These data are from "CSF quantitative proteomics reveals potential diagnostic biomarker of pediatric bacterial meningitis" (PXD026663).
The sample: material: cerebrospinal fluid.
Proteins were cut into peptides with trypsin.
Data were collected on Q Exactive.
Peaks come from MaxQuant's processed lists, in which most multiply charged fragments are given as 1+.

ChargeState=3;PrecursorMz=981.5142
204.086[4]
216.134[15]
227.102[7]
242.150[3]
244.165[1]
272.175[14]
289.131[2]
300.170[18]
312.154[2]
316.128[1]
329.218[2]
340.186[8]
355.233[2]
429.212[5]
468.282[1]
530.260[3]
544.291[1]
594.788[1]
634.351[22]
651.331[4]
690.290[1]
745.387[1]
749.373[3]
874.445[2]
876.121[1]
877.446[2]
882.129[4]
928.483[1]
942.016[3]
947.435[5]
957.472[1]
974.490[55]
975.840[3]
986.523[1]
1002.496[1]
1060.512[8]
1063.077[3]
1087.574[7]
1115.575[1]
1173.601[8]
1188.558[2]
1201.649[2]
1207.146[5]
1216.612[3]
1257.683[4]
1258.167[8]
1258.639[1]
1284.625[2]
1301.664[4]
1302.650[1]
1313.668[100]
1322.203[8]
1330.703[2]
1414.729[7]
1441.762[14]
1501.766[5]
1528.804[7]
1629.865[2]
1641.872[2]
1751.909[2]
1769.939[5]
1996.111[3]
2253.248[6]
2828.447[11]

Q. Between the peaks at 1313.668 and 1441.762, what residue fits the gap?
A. Difference 128.094, in line with lysine (K) (residue mass 128.095).

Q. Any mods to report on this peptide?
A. Yes, it is modified: carbamidomethylation on C5.

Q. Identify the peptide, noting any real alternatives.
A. IWETC[+57.0215]KELLQLSKPELPQDGTSTLR
Est. probability: 99%

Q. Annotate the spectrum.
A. 216.134 int SK, 227.102 int PE, 242.150 int LQ, 272.175 a2, 289.131 int C[+57.0215]K, 300.170 b2, 316.128 int WE, 329.218 int LSK, 340.186 int PEL, 355.233 int LLQ, 429.212 b3, 468.282 int KPEL, 530.260 b4, 544.291 y10^2, 634.351 y6, 651.331 b10^2, 690.290 b5, 749.373 y7, 877.446 y8, 928.483 b15^2, 942.016 y17^2, 947.435 b7, 957.472 y9-17, 974.490 y9, 975.840 prec-17^3, 1060.512 b8, 1063.077 y19^2, 1087.574 y10, 1173.601 b9, 1207.146 y21^2, 1216.612 y11, 1284.625 b10-17, 1301.664 b10, 1313.668 y12, 1414.729 b11, 1441.762 y13, 1501.766 b12, 1528.804 y14, 1629.865 b13, 1641.872 y15, 1751.909 y16-18, 1769.939 y16, 1996.111 y18, 2253.248 y20

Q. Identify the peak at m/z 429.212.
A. The ion observed at m/z 429.212 is b3. It represents the first 3 residues (IWE), charge 1+.

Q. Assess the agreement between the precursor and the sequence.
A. The theoretical value, m/z 981.5146, yields a relative error of -0.4 ppm.